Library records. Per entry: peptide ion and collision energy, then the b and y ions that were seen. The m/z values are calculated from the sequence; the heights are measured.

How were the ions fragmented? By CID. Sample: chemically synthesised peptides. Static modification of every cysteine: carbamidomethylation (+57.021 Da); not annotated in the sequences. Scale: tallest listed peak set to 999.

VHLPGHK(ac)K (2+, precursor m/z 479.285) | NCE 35
608.352,999 (y(5));
350.219,859 (b(3));
721.436,539 (y(6));
237.135,509 (b(2));
429.751,200 (y(7)(2+));
447.271,90 (b(4));
317.218,70 (y(2));
406.232,70 (b(7)(2+));
811.457,50 (b(7));
641.352,40 (b(6));
454.277,30 (y(3));
147.113,20 (y(1));
361.221,20 (y(6)(2+));
511.299,20 (y(4));
504.293,10 (b(5))

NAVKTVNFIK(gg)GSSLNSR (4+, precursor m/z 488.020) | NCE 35
588.664,999 (y(15)(3+));
479.260,240 (y(12)(3+));
555.641,190 (y(14)(3+));
481.754,160 (y(8)(2+));
538.296,160 (y(9)(2+));
612.343,130 (y(16)(3+));
376.194,90 (y(3));
186.087,60 (b(2));
611.831,60 (y(10)(2+));
613.367,50 (b(6));
408.223,40 (y(10)(3+));
446.237,40 (y(11)(3+));
285.156,30 (b(3));
437.743,30 (b(8)(2+));
576.310,30 (y(5));
668.852,30 (y(11)(2+));
360.685,20 (y(7)(2+));
364.208,20 (b(7)(2+));
514.298,20 (b(5));
525.295,20 (b(14)(3+));
720.363,20 (y(7));
727.410,20 (b(7));
768.910,20 (y(13)(2+));
874.478,20 (b(8));
262.151,10 (y(2));
359.200,10 (y(9)(3+));
512.943,10 (y(13)(3+));
663.342,10 (y(6));
730.896,10 (b(13)(2+))

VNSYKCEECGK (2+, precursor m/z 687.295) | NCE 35
782.281,999 (y(6));
637.761,879 (y(10)(2+));
592.309,430 (b(5));
493.208,370 (y(4));
364.165,350 (y(3));
622.250,230 (y(5));
1010.425,190 (b(8));
585.731,180 (b(9)(2+));
1170.455,140 (b(9));
881.382,120 (b(7));
752.340,90 (b(6));
580.739,80 (y(9)(2+));
537.223,60 (y(8)(2+));
1227.477,60 (b(10));
204.134,30 (y(2));
1274.514,30 (y(10));
614.242,20 (b(10)(2+));
455.691,10 (y(7)(2+))

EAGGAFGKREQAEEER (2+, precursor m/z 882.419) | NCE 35
817.898,999 (y(15)(2+));
1460.676,384 (b(14));
666.321,333 (b(13)(2+));
874.453,333 (b(9));
1331.634,256 (b(13));
304.162,205 (y(2));
1589.719,205 (b(15));
761.342,128 (y(6));
890.385,128 (y(7));
433.204,102 (y(3));
782.379,102 (y(14)(2+));
1003.496,102 (b(10));
562.247,51 (y(4));
616.305,51 (y(10)(2+));
633.284,51 (y(5));
689.839,51 (y(11)(2+));
725.358,51 (y(12)(2+));
753.868,51 (y(13)(2+));
795.363,51 (b(15)(2+));
1131.554,51 (b(11));
587.794,26 (y(9)(2+));
1046.486,26 (y(8));
1202.591,26 (b(12))